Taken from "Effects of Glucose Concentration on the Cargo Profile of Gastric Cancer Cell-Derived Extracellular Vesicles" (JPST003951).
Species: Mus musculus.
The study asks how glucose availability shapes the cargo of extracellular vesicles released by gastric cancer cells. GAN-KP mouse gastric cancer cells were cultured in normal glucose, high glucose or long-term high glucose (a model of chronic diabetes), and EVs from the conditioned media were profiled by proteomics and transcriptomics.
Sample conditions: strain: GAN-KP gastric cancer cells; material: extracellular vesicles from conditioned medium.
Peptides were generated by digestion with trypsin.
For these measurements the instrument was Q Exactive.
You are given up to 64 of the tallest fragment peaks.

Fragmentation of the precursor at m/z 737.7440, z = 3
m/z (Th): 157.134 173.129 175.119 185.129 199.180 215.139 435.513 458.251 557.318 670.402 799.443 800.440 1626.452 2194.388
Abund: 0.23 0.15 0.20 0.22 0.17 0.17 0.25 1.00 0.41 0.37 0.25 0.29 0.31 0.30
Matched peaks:
y1	175.12
y3	458.25
y4	557.32
y5	670.40
y6	799.44
b2	185.13
a2	157.13
Interpretation: ALVDSLNEVSSALLELVPWR (0.90)
PTMs: none | Mass error: +7.0 ppm | Share of listed intensity explained: 62% | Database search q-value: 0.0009 | Source protein: Dystonin (Dst, Q91ZU6) | Species: Mus musculus | Measured neutral mass: 2210.210 Da